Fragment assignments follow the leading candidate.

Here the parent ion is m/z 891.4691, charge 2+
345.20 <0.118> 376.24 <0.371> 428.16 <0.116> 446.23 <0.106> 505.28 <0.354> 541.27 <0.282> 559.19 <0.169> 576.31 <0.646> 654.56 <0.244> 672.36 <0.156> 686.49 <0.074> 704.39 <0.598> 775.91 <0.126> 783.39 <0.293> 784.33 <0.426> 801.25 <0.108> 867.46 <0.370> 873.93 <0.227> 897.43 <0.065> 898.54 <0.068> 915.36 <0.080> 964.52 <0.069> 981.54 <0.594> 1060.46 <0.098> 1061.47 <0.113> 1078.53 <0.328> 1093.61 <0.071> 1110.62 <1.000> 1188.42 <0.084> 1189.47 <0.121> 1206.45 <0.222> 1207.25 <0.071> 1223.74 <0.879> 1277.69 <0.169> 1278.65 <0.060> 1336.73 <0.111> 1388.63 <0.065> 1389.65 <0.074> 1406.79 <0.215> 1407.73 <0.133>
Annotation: 376.24 y1, 428.16 b4-H2O, 446.23 b4, 505.28 y2, 541.27 b5-H2O, 559.19 b5, 576.31 y3, 672.36 b6, 686.49 y4-H2O, 704.39 y4, 783.39 b7-H2O, 784.33 y11++, 801.25 b7, 867.46 y5, 897.43 b8-H2O, 898.54 b8-NH3, 915.36 b8, 964.52 y6-NH3, 981.54 y6, 1060.46 b9-H2O, 1061.47 b9-NH3, 1078.53 b9, 1093.61 y7-NH3, 1110.62 y7, 1189.47 b10-NH3, 1206.45 b10, 1223.74 y8, 1277.69 b11, 1278.65 b11 13C, 1336.73 y9, 1388.63 b12-H2O, 1406.79 b12, 1407.73 y10
Best candidate: TIC(cam)AILENYQAEK(tmt) [confident]
Chemical formula: C75[13C]4H129N18[15N]O25S
Matched intensity: 90%
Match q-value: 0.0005
Species: Mus musculus
Neutral mass: 1780.924 Da
Residues whose order the peaks leave open: T1-I2

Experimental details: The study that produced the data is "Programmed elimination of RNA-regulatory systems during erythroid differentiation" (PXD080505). Organisms in this study: Homo sapiens and Mus musculus. The enzyme used for digestion was trypsin. Dissociation method: CID. Low-resolution MS/MS; allow 0.5 m/z on fragment masses.